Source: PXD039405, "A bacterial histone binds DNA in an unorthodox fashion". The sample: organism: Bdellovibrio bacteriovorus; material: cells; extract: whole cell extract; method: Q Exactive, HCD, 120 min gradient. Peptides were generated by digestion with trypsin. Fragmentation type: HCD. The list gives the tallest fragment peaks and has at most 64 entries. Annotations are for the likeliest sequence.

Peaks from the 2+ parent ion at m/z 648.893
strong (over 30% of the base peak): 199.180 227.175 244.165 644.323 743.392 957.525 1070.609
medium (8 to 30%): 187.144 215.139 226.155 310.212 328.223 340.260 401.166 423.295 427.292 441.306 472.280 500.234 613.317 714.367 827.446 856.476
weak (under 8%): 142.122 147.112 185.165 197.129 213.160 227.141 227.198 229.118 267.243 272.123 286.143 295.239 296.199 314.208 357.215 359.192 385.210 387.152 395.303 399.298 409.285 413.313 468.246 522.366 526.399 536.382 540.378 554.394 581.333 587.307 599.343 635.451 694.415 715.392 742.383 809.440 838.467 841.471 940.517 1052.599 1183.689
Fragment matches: 147.11 = y1 +K | 244.17 = y2 +P | 359.19 = y3 +D | 472.28 = y4 +L | 587.31 = y5 +D | 644.32 = y6 +G | 743.39 = y7 +V | 856.48 = y8 +L | 957.53 = y9 +T | 1070.61 = y10 +L | 1183.69 = y11 +I | 227.18 = b2 +LI | 340.26 = b3 +L | 441.31 = b4 +T | 554.39 = b5 +L | 226.16 = y2-H2O | 227.14 = y2-NH3 | 838.47 = y8-H2O | 1052.60 = y10-H2O | 423.30 = b4-H2O | 536.38 = b5-H2O | 635.45 = b6-H2O | 199.18 = a2 | 413.31 = a4 | 526.40 = a5 | 185.17 = LV-CO internal | 187.14 = LT-CO internal | 197.13 = LT-H2O internal | 213.16 = LV internal | 215.14 = LT internal | 229.12 = DL internal | 272.12 = VGD internal | 296.20 = TLV-H2O internal | 310.21 = ILT-H2O internal | 314.21 = TLV internal | 328.22 = ILT internal | 385.21 = LVGD internal | 401.17 = GDLD internal | 427.29 = LTLV internal
Candidate: LILTLVGDLDPK
Estimated probability: 99%
Intensity explained: 87%
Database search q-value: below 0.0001
From protein: 6-carboxy-5,6,7,8-tetrahydropterin synthase (B9G79_09770, A0A1Z3N8P1)
Organism: Bdellovibrio bacteriovorus
Precursor neutral mass: 1295.771 Da
Residues whose order the peaks leave open: none